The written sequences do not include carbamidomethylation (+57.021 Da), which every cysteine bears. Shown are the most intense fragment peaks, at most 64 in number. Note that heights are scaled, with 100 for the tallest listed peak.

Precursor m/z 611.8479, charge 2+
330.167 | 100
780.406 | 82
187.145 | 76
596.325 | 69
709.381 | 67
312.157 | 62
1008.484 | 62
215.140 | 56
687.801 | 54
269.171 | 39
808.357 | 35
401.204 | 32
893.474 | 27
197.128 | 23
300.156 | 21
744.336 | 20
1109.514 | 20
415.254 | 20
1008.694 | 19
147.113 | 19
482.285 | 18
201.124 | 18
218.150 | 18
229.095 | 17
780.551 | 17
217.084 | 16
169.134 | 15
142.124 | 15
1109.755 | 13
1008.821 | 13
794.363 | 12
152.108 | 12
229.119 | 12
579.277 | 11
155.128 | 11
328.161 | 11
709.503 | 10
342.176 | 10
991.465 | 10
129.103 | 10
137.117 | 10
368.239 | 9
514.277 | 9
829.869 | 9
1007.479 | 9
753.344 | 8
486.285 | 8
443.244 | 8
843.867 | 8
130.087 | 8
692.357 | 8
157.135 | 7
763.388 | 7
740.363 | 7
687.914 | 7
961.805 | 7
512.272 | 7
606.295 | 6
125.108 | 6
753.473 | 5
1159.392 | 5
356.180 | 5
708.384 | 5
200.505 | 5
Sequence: LTDLAINNVNK(+8.01) - low; LTDLALNNVNK(+8.01) - low
Mass alone cannot separate the I and L versions.
Measured neutral mass: 1221.681 Da
Fragment ions for the first candidate: b3 = 330.167 | a2 = 187.145 | y5 = 596.325 | b3-H2O = 312.157 | b2 = 215.140 | y2 = 269.171 | int(TDLA) = 401.204 | b2-H2O = 197.128 | int(DLA) = 300.156 | a4 = 415.254 | y4 = 482.285 | int(DL-CO) = 201.124 | int(NN) = 229.095 | int(TD) = 217.084 | int(DL) = 229.119 | y1 = 155.128 | int(NNV) = 328.161 | int(INN) = 342.176 | y1-H2O = 137.117 | y3 = 368.239 | b5 = 514.277 | b4 = 443.244

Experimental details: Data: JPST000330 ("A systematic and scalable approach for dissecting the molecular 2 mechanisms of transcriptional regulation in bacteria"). organism=Escherichia coli. The study combines massively parallel reporter assays, DNA affinity chromatography with SILAC mass spectrometry, and information-theoretic modelling to dissect bacterial promoters in Escherichia coli. Promoter DNA regions, such as those of dgoR and purT, are used as baits to identify the transcription factors that bind them, with scrambled DNA as a control. Protease used: trypsin. The instrument in this experiment was LTQ Orbitrap Elite; ions were fragmented by HCD.